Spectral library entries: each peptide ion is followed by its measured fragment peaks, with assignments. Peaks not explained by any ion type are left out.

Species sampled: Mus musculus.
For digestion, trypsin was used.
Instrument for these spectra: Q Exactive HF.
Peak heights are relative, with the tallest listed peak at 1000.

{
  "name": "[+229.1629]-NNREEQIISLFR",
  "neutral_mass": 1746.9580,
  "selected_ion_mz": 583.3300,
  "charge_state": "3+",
  "ions": {"101.072": [173, "Imm-Q"], "102.056": [274, "Imm-E"], "112.087": [212, "Imm-R-NH3"], "120.081": [1000, "Imm-F"], "158.093": [315, "y1-NH3+"], "175.119": [979, "y1+"], "201.124": [124, "int. IS"], "230.171": [287, "tag ion"], "305.161": [397, "y2-NH3+"], "307.682": [134, "b3++"], "322.188": [118, "y2+"], "344.213": [158, "b1+"], "435.272": [118, "y3+"], "436.725": [293, "b5++"], "458.257": [154, "b2+"], "500.755": [776, "b6++"], "522.305": [565, "y4+"], "557.297": [508, "b7++"], "597.331": [272, "b3-NH3+"], "613.840": [310, "b8++"], "635.390": [586, "y5+"], "648.350": [349, "b9-H2O++"], "657.355": [347, "b9++"], "726.375": [312, "b4-NH3+"], "748.473": [276, "y6+"], "855.417": [231, "b5-NH3+"], "876.532": [215, "y7+"], "983.476": [188, "b6-NH3+"], "1000.502": [125, "b6+"], "1005.575": [136, "y8+"], "1134.618": [125, "y9+"]}
}
Confidence: 99%

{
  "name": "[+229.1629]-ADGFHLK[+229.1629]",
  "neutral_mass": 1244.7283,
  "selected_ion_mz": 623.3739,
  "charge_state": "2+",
  "ions": {"110.072": [464, "Imm-H"], "120.081": [76, "Imm-F"], "230.171": [1000, "tag ion"], "273.212": [79, "a1+"], "301.208": [47, "b1+"], "376.276": [358, "y1+"], "416.235": [114, "b2+"], "473.258": [51, "b3+"], "489.361": [105, "y2+"], "592.332": [66, "a4+"], "620.324": [76, "b4+"], "626.417": [39, "y3+"], "729.387": [44, "a5+"], "757.384": [73, "b5+"]}
}
Confidence: 98%